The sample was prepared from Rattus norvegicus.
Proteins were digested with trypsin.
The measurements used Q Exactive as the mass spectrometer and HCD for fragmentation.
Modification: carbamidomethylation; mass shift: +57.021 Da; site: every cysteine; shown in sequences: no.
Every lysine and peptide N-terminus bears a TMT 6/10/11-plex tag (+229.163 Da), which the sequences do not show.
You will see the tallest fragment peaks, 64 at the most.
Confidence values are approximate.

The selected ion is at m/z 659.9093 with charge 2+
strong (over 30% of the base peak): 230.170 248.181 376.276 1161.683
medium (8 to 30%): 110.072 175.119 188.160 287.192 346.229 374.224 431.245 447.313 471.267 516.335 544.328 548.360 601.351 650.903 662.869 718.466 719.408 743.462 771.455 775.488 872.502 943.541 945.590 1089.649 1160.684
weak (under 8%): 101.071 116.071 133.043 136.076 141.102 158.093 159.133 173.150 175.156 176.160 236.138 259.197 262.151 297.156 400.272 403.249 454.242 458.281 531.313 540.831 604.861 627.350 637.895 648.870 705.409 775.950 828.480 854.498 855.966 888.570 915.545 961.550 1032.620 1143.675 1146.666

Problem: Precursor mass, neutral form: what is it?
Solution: The calculation (m/z − 1.00728) × 2 returns 1317.804 Da.

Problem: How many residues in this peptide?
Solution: A total of 10 residues.

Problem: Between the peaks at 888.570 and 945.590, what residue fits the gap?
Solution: Taking the difference yields 57.020, in agreement with glycine (G), residue mass 57.021.

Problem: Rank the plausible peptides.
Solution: GSGLGGLTAK [0.99]

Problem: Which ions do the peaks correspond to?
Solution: 230.170 [cleaved tag] | 376.276 [y1] | 775.488 [y6] | 548.360 [y3] | 872.502 [b8] | 447.313 [y2] | 431.245 [b3] | 771.455 [b7] | 516.335 [a4] | 544.328 [b4] | 650.903 [precursor-H2O 2+] | 287.192 [b1] | 943.541 [b9] | 374.224 [b2] | 743.462 [a7] | 718.466 [y5] | 601.351 [b5] | 346.229 [a2] | 945.590 [y8] | 1032.620 [y9] | 888.570 [y7] | 259.197 [a1] | 403.249 [a3] | 854.498 [b8-H2O] | 915.545 [a9]

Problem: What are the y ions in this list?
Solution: y1, y2, y3, y5, y6, y7, y8 and y9.

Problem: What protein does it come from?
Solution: Purine nucleoside phosphorylase (Pnp, P85973), residues 32 to 41.

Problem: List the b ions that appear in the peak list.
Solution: b1, b2, b3, b4, b5, b7, b8 and b9.

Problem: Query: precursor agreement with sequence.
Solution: Calculation gives m/z 659.9084, hence an error of +1.4 ppm.